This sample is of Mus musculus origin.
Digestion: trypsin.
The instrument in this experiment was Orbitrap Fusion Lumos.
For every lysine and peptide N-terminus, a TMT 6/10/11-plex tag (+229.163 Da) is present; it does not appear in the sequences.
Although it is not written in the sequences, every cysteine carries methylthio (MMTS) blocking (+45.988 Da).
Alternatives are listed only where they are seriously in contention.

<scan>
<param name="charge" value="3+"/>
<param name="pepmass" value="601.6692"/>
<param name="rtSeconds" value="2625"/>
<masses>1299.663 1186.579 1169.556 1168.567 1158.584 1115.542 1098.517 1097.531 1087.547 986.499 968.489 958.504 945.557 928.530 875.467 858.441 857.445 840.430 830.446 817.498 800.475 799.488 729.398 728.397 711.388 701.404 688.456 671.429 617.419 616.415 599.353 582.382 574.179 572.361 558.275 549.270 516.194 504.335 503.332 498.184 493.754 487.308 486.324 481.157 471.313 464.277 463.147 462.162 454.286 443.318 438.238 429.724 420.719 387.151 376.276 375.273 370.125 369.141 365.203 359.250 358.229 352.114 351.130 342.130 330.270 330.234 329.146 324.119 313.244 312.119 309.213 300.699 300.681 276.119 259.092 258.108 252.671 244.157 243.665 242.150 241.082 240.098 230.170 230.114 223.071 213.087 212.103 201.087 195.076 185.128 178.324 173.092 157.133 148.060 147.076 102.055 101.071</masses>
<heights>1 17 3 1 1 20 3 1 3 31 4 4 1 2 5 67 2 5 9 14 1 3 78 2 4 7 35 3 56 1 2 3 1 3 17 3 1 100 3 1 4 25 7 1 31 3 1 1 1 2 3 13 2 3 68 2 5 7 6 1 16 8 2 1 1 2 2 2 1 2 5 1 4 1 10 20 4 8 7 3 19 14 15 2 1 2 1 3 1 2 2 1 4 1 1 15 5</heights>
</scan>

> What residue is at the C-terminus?
Lysine, written K.

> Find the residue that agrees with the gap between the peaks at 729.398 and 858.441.
The peaks are 129.043 apart, matching glutamate (E) with residue mass 129.043.

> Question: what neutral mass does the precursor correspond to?
1801.986 Da, which is the difference m/z − 1.00728 multiplied by 3.

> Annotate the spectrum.
y1 376.276
y2 504.335
y2²⁺ 252.671
y3 617.419
y3²⁺ 309.213
y4 688.456
y5 817.498
y6 945.557
b1 358.229
b2 471.313
b4 729.398
b5 858.441
b6 986.499
b7 1115.542
b8 1186.579
b9 1299.663
y1-NH3 359.250
y2-H2O 486.324
y2-NH3 487.308
y2-NH3²⁺ 244.157
y3-NH3²⁺ 300.699
y4-NH3 671.429
y5-NH3 800.475
y6-NH3 928.530
b2-NH3 454.286
b4-H2O 711.388
b5-H2O 840.430
b6-H2O 968.489
b7-H2O 1097.531
b7-NH3 1098.517
b8-H2O 1168.567
b8-NH3 1169.556
a1 330.234
a2 443.318
a3 572.361
a4 701.404
a5 830.446
a6 958.504
a7 1087.547
a8 1158.584
internal AL-CO 157.133
internal Q[Deamidated]A-CO 173.092
internal AL 185.128
internal Q[Deamidated]A 201.087
internal EQ-CO 230.114
internal EQ-H2O 240.098
internal EE-H2O 241.082
internal LQ 242.150
internal EQ 258.108
internal EE 259.092
internal QQ[Deamidated]A 329.146
internal EEQ-H2O 369.141
internal EEQ 387.151
internal EEEQ 516.194
Imm-Q 101.071
Imm-E 102.055
tag ion 230.170

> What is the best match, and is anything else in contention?
QLEEEQQ[Deamidated]ALQK - 0.99